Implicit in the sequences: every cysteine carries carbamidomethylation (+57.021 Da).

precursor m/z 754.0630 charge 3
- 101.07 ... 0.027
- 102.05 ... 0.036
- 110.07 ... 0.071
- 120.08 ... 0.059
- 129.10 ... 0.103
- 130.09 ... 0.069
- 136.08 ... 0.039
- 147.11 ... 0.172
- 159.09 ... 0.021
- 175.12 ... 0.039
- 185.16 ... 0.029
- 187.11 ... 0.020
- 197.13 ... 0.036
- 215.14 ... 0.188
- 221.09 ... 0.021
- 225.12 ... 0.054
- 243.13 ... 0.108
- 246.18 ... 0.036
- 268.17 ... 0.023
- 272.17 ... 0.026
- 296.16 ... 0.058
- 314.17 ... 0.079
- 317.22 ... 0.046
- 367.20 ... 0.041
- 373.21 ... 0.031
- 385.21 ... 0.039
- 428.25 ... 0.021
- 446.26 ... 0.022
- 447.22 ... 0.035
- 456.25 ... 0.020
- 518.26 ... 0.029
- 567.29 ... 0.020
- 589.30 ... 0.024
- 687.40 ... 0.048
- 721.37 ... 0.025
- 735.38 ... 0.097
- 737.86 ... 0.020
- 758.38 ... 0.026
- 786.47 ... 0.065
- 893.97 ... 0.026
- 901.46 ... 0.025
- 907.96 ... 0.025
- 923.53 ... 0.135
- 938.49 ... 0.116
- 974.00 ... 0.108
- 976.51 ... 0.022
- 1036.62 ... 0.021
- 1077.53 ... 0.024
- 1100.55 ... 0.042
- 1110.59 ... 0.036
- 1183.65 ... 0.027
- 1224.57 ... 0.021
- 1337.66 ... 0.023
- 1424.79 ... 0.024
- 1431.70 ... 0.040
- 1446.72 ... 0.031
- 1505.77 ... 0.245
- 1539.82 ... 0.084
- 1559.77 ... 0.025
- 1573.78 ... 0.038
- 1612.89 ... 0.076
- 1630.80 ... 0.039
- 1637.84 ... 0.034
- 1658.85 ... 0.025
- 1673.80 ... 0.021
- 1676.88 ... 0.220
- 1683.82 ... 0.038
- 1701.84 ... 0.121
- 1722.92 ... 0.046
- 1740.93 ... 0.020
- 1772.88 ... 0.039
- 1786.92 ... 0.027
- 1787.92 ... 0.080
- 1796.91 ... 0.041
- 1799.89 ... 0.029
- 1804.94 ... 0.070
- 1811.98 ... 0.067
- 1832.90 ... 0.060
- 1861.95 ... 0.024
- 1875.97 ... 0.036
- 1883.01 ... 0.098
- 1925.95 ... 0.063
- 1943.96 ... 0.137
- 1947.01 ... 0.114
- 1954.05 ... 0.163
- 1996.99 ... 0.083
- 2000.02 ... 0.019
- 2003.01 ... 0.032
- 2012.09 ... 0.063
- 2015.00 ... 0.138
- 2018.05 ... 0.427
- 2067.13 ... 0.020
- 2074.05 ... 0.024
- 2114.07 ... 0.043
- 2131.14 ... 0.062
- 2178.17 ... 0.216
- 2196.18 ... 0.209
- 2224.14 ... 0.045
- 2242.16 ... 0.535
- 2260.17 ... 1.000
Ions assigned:
147.11: y1
246.18: y2
317.22: y3
446.26: y4
687.40: y6
786.47: y7
923.53: y8
1036.62: y9
1183.65: y10
1424.79: y12
1539.82: y13
1676.88: y14
1804.94: y15
1875.97: y16
938.49: y16(2+)
1947.01: y17
974.00: y17(2+)
2018.05: y18
2131.14: y19
243.13: b2
314.17: b3
385.21: b4
456.25: b5
721.37: b7
1077.53: b10
1224.57: b11
1337.66: b12
737.86: b13(2+)
1573.78: b14
1701.84: b15
907.96: b16(2+)
1943.96: b17
2015.00: b18
2114.07: b19
129.10: y1-18
130.09: y1-17
428.25: y4-18
1612.89: y14-64
1740.93: y15-64
1786.92: y15-18
1787.92: y15-17
893.97: y15-18(2+)
1811.98: y16-64
1883.01: y17-64
1954.05: y18-64
2000.02: y18-18
2067.13: y19-64
225.12: b2-18
296.16: b3-18
367.20: b4-18
1637.84: b15-64
1683.82: b15-18
1796.91: b16-18
1925.95: b17-18
1996.99: b18-18
102.05: a1
215.14: a2
2260.17: precursor
101.07: Imm-Q
110.07: Imm-H
Best hit: ELAAAQHDLQM(ox)LHVQIEAVK
Assignment confidence: secure
Formula: C98H162N28O31S; Monoisotopic mass: 2259.1682 Da; Precursor mass error: -0.4 ppm; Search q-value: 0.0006; Neutral mass: 2259.167 Da; Order taken from the database: L9-Q10

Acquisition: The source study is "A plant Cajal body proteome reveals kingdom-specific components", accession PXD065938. Biological source: Nicotiana benthamiana. Experimental condition: material: leaf nuclear fractions and isolated Cajal bodies; extract: fluorescence-activated sorted nuclei and particles, crosslink reversed; method: label-free, Orbitrap Exploris 480, top20 HCD; pooled peak list. Digestion: trypsin. Fragments with a clear isotope pattern were recalculated as singly charged ions.